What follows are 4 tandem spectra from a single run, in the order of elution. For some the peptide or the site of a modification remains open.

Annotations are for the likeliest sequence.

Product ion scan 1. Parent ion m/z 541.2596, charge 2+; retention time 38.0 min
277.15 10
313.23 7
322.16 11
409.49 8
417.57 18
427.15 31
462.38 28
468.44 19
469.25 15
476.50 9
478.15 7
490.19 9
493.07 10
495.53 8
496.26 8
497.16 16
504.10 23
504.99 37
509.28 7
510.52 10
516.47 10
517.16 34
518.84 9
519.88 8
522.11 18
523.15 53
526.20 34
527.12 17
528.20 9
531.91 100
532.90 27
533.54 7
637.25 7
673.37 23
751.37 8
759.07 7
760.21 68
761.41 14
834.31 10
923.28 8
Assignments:
313.23,y2
322.16,b3
427.15,y3
462.38,y7^2+
509.28,y4-NH3
526.20,y4
531.91,p-H2O^2+
637.25,b6-H2O
673.37,y5
751.37,b7-H2O
760.21,y6
923.28,y7
Top hit: TGYSFVNC[+57.0215]K[+6.0201] (firm, 99%)
Protein match: Elongation factor Ts, mitochondrial (Tsfm, Q9CZR8)
Observed mass: 1080.505 Da

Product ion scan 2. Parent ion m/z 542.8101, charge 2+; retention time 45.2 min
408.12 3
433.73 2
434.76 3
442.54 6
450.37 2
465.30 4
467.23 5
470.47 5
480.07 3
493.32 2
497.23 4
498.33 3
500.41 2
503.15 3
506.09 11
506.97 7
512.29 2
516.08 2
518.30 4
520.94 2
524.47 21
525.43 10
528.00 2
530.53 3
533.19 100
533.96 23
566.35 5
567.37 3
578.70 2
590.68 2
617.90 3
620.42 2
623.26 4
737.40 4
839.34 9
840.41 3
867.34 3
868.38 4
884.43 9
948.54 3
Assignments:
465.30,y4
620.42,b6
623.26,y6
737.40,y7
884.43,y8
Top hit: VTFNSALAQK[+6.0201] (firm, 99%)
Protein match: Integral membrane protein 2B (Itm2b, O89051)
Observed mass: 1083.606 Da

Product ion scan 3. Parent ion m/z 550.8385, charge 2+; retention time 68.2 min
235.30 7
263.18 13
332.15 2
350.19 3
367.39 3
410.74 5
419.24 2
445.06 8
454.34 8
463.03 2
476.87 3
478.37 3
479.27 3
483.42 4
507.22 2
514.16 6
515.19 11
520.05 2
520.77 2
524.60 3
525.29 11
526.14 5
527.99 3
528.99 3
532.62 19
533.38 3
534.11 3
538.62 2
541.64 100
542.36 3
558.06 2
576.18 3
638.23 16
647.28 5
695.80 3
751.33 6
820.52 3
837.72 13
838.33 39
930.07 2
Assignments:
263.18,b2 or y5^2+
332.15,b3-H2O
445.06,b4-H2O
454.34,y4
463.03,b4
507.22,y5-H2O
525.29,y5
526.14,y5 iso1
541.64,p-H2O^2+
576.18,b5
638.23,y6
647.28,b6
751.33,y7
820.52,y8-H2O
838.33,y8
Top hit: VYSILASTLK[+6.0201] (firm, 99%)
Protein match: WD repeat-containing protein 1 (Wdr1, O88342)
Observed mass: 1099.662 Da

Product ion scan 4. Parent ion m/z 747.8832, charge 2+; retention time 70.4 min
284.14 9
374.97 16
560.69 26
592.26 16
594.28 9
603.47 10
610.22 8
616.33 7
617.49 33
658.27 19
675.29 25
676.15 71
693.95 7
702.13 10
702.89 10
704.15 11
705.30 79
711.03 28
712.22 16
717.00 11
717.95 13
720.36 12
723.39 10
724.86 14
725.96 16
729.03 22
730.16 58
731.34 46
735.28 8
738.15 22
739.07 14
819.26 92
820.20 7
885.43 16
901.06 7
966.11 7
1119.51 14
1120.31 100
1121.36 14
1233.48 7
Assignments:
374.97,b3
560.69,y11^2+
594.28,y5
617.49,y12^2+
658.27,b6-H2O
676.15,b6
705.30,y7-NH3
819.26,y8
820.20,y8 iso1
901.06,b9
966.11,y9
1120.31,y11
1121.36,y11 iso1
1233.48,y12
Top hit: TC[+57.0215]LPGFPGAPC[+57.0215]AIK[+6.0201] (fair, 80%)
Observed mass: 1493.752 Da

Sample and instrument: Material from Mus musculus was analysed. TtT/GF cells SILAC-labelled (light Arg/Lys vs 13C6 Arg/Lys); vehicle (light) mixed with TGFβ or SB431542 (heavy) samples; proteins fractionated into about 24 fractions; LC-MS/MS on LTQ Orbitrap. The sample: strain: TtT/GF; material: cultured cells; silac mix: vehicle (light) and SB431542 TGFβ receptor I inhibitor (heavy); fraction: fraction 21. Cleaved with trypsin. Spectra were acquired on LTQ Orbitrap. Fragments were measured at unit resolution, so match them within 0.5 m/z.